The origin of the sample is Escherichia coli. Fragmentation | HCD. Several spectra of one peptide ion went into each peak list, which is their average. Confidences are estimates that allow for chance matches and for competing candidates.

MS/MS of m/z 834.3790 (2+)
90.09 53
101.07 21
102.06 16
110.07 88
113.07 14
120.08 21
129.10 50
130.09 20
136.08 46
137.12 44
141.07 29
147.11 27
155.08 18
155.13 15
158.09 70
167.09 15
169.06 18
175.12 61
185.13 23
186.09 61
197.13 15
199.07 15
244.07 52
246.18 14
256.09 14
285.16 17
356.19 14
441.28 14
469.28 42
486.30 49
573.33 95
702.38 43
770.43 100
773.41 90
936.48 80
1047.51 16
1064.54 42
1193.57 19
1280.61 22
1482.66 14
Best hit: NASDSEQYAESPTIR
Probability correct: 0.99
Mods: none; Chemical formula: C68H106N20O29; Calculated mass: 1666.7435 Da; Matched intensity: 55%; Cleavages seen: 10 of 14
Interpreted peaks: 573.33 [y5]; 773.41 [y7]; 936.48 [y8]; 158.09 [a2]; 186.09 [b2]; 175.12 [y1]; 486.30 [y4]; 136.08 [immonium Y]; 702.38 [y6]; 469.28 [y4-NH3]; 1064.54 [y9]; 1280.61 [y11]; 101.07 [immonium Q]; 1193.57 [y10]; 169.06 [b2-NH3]; 102.06 [immonium E]; 1047.51 [y9-NH3]; 1482.66 [y13]; 256.09 [b3-NH3]